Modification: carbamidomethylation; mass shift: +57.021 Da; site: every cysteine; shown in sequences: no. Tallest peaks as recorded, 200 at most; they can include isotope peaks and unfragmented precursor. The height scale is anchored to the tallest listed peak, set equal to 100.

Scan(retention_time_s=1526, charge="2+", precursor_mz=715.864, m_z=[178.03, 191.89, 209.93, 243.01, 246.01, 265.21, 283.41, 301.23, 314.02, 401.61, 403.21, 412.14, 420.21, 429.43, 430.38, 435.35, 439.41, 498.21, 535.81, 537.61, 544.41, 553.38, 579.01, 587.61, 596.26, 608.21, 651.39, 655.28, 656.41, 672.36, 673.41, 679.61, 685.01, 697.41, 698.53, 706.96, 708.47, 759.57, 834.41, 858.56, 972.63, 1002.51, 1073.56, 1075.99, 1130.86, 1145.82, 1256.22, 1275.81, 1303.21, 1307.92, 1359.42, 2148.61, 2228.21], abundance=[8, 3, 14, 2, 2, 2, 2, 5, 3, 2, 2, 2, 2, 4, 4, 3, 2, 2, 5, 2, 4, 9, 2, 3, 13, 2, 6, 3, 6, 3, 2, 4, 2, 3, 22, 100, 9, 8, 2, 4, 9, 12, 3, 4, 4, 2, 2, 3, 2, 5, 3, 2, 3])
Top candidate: EEVTNVSQDKPGK
Confidence: 99%
Bond coverage: 8 of 12; Protein: Pre-peptidase C-terminal domain-containing protein (dnl_40510, A0A975GHN1); Protein positions: 25-37; Species: Desulfonema limicola; Order not shown by the fragments: E2-V3, S7-Q8, P11-K13
Ions assigned: 283.41 -> y3-H2O, 301.23 -> y3, 429.43 -> y4, 537.61 -> y10(2+), 544.41 -> y5, 651.39 -> y12(2+), 706.96 -> p-H2O(2+), 759.57 -> y7, 858.56 -> y8, 972.63 -> y9, 1002.51 -> b9, 1073.56 -> y10

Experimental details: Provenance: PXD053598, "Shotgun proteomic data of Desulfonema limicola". The sample is from Desulfonema limicola str. Jadebusen. Cell pellets lysed in urea/thiourea buffer, reduced, alkylated, trypsin in-solution digest; 1 µg peptides on nanoRSLC trap plus 25 cm C18 column, 240-min gradient, captive spray ESI positive, amaZon speed ETD ion trap, top-20 MS/MS. Recorded for this sample: strain: Jadebusen; material: cells; extract: whole-cell urea/thiourea lysate, tryptic in-solution digest (shotgun). Cleaved with trypsin. Spectrometer: Bruker Daltonics amaZon series. MS2 resolution: low (0.5 m/z tolerance).